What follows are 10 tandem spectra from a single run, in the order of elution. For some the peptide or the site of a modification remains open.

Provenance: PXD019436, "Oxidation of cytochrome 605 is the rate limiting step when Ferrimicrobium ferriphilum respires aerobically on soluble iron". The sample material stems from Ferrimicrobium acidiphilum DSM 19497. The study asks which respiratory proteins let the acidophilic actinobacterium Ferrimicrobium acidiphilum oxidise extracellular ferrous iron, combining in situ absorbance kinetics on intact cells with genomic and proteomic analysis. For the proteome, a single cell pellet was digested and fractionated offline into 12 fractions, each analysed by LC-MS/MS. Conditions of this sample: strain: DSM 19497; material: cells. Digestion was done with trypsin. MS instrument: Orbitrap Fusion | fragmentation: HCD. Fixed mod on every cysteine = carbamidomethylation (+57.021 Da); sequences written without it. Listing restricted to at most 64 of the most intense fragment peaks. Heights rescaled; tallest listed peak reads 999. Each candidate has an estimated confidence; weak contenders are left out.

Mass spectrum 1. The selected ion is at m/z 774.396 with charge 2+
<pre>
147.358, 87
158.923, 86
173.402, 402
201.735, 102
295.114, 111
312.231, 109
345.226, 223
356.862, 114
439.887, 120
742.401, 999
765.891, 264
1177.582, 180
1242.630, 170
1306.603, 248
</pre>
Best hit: KLESGM[Oxidation]NQLADAVR - 0.60 or none of these - 0.40
Identified fragments: 742.401 (prec-CH4SO++), 765.891 (prec-NH3++), 1306.603 (y12), 345.226 (y3), 1177.582 (y11)

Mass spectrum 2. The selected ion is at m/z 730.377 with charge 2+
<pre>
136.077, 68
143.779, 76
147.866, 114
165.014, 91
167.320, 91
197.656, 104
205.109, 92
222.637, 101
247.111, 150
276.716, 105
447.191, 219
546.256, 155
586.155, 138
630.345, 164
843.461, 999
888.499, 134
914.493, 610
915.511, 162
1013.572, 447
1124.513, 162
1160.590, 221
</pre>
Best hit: AEVM[Oxidation]VAPALQTEGK - 0.90
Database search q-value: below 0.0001
Protein match: Putative oxidoreductase (FEAC_05060, A0A0D8FWX2)
Identified fragments: 843.461 (y8), 914.493 (y9), 1013.572 (y10), 1160.590 (y11), 447.191 (b4), 630.345 (y12++), 546.256 (b5), 247.111 (internal-VM[Oxidation])

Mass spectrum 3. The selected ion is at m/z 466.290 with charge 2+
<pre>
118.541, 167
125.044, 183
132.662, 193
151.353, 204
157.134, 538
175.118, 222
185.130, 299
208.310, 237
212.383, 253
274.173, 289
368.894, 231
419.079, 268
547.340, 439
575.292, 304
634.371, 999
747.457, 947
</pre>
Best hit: ALISPFKR - 0.99
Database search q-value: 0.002
Protein match: Ycf48-like protein (FEAC_23920, A0A0D8FUA9)
Identified fragments: 634.371 (y5), 747.457 (y6), 157.134 (a2), 547.340 (y4), 185.130 (b2), 274.173 (y4++), 175.118 (y1)

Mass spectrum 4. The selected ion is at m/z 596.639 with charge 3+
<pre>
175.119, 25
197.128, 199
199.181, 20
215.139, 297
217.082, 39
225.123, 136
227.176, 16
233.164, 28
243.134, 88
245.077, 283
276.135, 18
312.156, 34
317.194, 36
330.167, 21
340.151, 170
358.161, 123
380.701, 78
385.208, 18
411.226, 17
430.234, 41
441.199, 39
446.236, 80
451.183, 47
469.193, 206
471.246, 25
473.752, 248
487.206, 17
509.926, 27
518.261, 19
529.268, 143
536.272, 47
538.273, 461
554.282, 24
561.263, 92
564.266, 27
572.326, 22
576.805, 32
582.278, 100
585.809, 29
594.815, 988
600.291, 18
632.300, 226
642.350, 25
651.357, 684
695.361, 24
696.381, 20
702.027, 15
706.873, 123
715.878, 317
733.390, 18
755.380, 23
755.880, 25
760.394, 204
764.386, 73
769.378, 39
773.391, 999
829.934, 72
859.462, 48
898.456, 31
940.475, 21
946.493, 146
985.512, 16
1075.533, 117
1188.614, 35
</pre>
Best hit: ELDELLESVKADEAAR - 0.99
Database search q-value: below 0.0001
Protein match: Thioredoxin (trxA1, A0A0D8FWZ9)
Identified fragments: 773.391 (y14++), 594.815 (y11++), 651.357 (y12++), 538.273 (y10++), 715.878 (y13++), 215.139 (a2), 245.077 (internal-DE), 473.752 (y9++), 632.300 (y6), 469.193 (b4-H2O), 760.394 (y7), 340.151 (b3-H2O), 946.493 (y9), 529.268 (y10-H2O++), 225.123 (b2-H2O), 706.873 (y13-H2O++), 358.161 (b3), 1075.533 (y10), 582.278 (b5-H2O), 561.263 (y5), 243.134 (b2), 446.236 (y4), 380.701 (y7++), 764.386 (y14-H2O++), 829.934 (y15++), 859.462 (y8), 430.234 (y8++), 217.082 (internal-ES), 317.194 (y3), 1188.614 (y11), 585.809 (y11-H2O++), 471.246 (internal-LDEL), 175.119 (y1), 642.350 (y12-H2O++), 695.361 (b6-H2O), 330.167 (a3), 199.181 (internal-LL-CO), 600.291 (b5), 487.206 (b4), 227.176 (internal-LL)

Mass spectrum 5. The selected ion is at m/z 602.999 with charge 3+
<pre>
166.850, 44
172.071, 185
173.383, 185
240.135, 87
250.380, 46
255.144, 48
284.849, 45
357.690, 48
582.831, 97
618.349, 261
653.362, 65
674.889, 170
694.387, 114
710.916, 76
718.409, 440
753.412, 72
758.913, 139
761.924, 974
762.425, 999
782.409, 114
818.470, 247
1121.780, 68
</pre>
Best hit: GNISSLALIGTTFSNRR - 0.90
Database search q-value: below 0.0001
Protein match: Glycosyltransferase RgtA/B/C/D-like domain-containing protein (FEAC_15060, A0A0D8FUW1)
Identified fragments: 762.425 (y14++ M+1), 761.924 (y14++), 718.409 (y13++), 618.349 (y11++), 818.470 (y15++), 172.071 (b2), 674.889 (y12++), 582.831 (y10++), 753.412 (y14-NH3++)

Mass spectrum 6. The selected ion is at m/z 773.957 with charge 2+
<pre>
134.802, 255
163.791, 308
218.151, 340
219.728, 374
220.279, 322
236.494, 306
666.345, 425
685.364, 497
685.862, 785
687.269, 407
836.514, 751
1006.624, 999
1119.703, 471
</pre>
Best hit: AVEQIAVAAHLGVIR - 0.60 or none of these - 0.40
Identified fragments: 1006.624 (y10), 836.514 (y8), 1119.703 (y11)

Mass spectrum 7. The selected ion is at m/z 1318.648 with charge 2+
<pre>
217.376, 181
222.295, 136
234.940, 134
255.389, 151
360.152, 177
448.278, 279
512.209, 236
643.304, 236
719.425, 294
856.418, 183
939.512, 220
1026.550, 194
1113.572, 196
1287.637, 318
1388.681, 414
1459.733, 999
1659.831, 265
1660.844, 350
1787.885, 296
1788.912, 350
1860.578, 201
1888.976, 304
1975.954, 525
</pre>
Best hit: SSNASTISTGATVATSSSSGYGTILTSK - 0.90
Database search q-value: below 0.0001
Protein match: Lipoprotein with Yx(FWY)xxD motif (FEAC_16380, A0A0D8FTF1)
Identified fragments: 1459.733 (y15), 1975.954 (y21), 1388.681 (y14), 1660.844 (y17 M+1), 1287.637 (y13), 1888.976 (y20), 1787.885 (y19), 719.425 (y7), 448.278 (y4), 1659.831 (y17), 643.304 (b7-H2O), 939.512 (y9), 1113.572 (y11), 1026.550 (y10), 360.152 (b4)

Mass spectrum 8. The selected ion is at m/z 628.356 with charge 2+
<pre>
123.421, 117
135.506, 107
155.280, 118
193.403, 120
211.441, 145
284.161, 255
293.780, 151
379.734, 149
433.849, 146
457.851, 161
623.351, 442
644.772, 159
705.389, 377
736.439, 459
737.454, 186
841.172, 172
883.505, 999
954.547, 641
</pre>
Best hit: TSLAFLATYLR - 0.90
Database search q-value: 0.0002
Protein match: Alpha/beta hydrolase family protein (FEAC_21100, A0A0D8FS68)
Identified fragments: 883.505 (y7), 954.547 (y8), 736.439 (y6), 623.351 (y5), 284.161 (b3-H2O)

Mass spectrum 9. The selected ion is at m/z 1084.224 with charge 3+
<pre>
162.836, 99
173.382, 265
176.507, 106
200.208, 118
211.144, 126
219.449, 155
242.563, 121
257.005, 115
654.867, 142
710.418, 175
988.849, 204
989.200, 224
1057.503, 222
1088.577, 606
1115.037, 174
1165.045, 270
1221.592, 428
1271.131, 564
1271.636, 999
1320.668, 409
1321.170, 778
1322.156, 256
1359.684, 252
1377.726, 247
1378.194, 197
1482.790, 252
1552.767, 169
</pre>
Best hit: GTEPLLVVLTDARPNEADGVDPFVAALDEAR - 0.60 or none of these - 0.40
Identified fragments: 1271.636 (y24++ M+1), 1321.170 (y25++ M+1), 1088.577 (y10), 1271.131 (y24++), 1221.592 (y23++), 1320.668 (y25++), 1165.045 (y22++), 1359.684 (y13), 710.418 (b7)

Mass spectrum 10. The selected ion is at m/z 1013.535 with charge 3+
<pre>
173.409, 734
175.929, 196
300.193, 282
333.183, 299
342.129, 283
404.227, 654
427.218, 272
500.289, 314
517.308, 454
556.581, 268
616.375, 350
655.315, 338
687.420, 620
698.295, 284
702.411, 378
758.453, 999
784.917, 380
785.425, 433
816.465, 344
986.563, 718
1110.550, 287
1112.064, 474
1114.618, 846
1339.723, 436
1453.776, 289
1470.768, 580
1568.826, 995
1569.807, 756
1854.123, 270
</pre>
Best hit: SIVFALANPTPEVMPDEIQDIAAVIATGR - 0.90
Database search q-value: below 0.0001
Protein match: NAD-dependent malic enzyme (FEAC_09470, A0A0D8FVD9)
Identified fragments: 758.453 (y8), 1568.826 (y15), 1114.618 (y11), 986.563 (y10), 404.227 (y4), 687.420 (y7), 1470.768 (b14), 1112.064 (y21++), 517.308 (y5), 1339.723 (b13), 785.425 (y15++ M+1), 784.917 (y15++), 702.411 (b7), 616.375 (y6), 816.465 (b8), 655.315 (internal-PTPEVM), 500.289 (b5-H2O), 333.183 (y3), 1453.776 (y14-H2O), 698.295 (internal-PDEIQD), 342.129 (internal-PDE), 300.193 (b3), 427.218 (internal-TPEV)